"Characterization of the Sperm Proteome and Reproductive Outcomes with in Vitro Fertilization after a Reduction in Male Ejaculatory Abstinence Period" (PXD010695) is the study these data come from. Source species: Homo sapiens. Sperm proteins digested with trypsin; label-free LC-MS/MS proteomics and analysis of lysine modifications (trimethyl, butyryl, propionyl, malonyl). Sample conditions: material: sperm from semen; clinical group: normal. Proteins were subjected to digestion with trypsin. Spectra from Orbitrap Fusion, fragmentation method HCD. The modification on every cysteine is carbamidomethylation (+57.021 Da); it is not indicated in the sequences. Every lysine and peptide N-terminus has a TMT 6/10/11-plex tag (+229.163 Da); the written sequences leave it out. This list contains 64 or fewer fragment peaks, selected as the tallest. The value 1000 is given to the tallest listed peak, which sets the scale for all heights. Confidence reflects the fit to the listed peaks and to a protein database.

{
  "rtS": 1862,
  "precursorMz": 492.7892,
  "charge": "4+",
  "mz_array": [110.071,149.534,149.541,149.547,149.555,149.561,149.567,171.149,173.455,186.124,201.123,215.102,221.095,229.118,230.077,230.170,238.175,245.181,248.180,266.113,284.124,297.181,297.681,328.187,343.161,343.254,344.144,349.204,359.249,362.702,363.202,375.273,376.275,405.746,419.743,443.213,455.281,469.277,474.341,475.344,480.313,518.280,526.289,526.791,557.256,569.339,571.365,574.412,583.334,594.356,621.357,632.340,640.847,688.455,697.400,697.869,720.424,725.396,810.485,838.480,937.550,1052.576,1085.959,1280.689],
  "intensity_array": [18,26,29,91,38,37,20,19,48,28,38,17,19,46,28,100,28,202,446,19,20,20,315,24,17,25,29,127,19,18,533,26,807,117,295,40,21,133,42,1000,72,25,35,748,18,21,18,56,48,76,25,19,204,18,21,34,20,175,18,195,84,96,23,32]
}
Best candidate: LHNMIVDLDNVVK, 99%
Modified residues: only the fixed ones | Chemical formula: C82[13C]8H152N20[15N]2O24S | Matched intensity: 77% | Cleavages seen: 12 of 12 | Protein: MICOS complex subunit MIC60 (IMMT, Q16891) | Position in protein: 331-343 | Taxon: Homo sapiens | Measured neutral mass: 1967.128 Da
Interpreted peaks:
ion	m/z
y1 +K	376.275
y2 +V	475.344
y2++	238.175
y3 +V	574.412
y4 +N	688.455
b1 +L	343.254
b2 +H	480.313
b3 +N	594.356
b3++	297.681
b4 +M	725.396
b4++	363.202
b5 +I	838.480
b5++	419.743
b6 +V	937.550
b6++	469.277
b7 +D	1052.576
b7++	526.791
b8++ +L	583.334
b9 +D	1280.689
b9++	640.847
b10++ +N	697.869
y1-NH3	359.249
b7-NH3++	518.280
a4	697.400
a5	810.485
internal DL-CO	201.123
internal VD	215.102
internal DL	229.118
internal DN	230.077
internal IVD	328.187
internal LDN	343.161
internal DLD	344.144
internal VDLD	443.213
immonium H	110.071
intact tag	230.170